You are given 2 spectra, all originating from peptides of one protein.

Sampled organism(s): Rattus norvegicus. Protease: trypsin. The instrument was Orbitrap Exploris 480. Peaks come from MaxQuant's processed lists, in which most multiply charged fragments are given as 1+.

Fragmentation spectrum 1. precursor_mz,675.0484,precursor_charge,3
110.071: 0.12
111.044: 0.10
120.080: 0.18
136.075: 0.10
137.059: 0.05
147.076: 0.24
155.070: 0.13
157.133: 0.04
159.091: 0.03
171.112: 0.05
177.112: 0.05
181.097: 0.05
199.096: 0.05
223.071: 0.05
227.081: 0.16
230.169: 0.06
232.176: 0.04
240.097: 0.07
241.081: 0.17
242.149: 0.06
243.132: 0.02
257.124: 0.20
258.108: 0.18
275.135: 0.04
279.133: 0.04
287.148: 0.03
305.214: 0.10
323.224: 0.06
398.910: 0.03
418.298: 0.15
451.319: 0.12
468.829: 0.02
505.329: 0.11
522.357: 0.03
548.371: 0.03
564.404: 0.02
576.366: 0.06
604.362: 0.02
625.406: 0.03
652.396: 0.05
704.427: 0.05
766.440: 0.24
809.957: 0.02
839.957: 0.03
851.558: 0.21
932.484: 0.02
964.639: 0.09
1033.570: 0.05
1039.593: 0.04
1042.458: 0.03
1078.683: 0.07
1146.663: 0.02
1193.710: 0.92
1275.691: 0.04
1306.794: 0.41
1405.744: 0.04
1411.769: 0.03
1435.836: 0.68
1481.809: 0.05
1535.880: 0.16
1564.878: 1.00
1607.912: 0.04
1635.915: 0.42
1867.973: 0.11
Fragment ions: y1 147.076; int(LQ) 242.149; int(LE) 243.132; y2-H2O 257.124; y2-NH3 258.108; y2 275.135; intact tag 305.214; b2 851.558; b3 964.639; y9-NH3 1042.458; b4 1078.683; b5 1193.710; b6 1306.794; b7 1435.836; b8 1564.878; a9 1607.912; b9 1635.915
Candidate: (+304.21)-NK(+304.21)LNDLEEALQQ [99%]

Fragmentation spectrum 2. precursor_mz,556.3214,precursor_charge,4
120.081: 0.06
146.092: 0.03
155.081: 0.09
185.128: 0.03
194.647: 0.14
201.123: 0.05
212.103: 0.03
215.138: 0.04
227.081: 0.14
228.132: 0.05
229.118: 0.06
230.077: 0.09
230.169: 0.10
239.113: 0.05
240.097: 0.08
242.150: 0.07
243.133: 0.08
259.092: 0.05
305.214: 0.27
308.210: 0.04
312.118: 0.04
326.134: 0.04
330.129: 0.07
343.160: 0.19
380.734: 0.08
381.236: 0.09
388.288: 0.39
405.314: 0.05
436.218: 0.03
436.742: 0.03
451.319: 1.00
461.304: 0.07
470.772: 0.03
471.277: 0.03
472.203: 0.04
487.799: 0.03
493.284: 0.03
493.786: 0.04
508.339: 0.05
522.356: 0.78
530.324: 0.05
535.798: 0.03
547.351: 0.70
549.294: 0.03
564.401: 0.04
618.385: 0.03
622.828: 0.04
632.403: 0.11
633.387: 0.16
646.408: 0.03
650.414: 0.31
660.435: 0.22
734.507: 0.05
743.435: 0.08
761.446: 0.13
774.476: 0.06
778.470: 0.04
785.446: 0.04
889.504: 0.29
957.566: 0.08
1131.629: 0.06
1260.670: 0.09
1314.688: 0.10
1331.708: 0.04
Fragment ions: int(AL) 185.128; int(DL-CO) 201.123; int(LE-CO) 215.138; int(LN) 228.132; int(DL) 229.118; int(ND) 230.077; int(LQ) 242.150; int(LE) 243.133; int(EE) 259.092; intact tag 305.214; int(EEA-H2O) 312.118; int(EEA) 330.129; int(LND) 343.160; b5-NH3^2 436.742; y1 451.319; int(NDLE) 472.203; b6-NH3^2 493.284; y2 522.356; b2-NH3 530.324; b2 547.351; y3-H2O 632.403; y3-NH3 633.387; y3 650.414; b3 660.435; y4-NH3 761.446; b4 774.476; y4 778.470; b5 889.504; b7 1131.629; b8 1260.670; b9-NH3 1314.688; b9 1331.708
Candidate: NK(+304.21)LNDLEEALQQAK(+304.21) [99%]

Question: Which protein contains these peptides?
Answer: Keratin, type II cytoskeletal 2 epidermal (KRT2, P35908, Homo sapiens).

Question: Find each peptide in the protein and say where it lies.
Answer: NKLNDLEEALQQ (440-451), NKLNDLEEALQQAK (440-453).

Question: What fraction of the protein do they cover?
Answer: Coverage 2% (14/639 residues).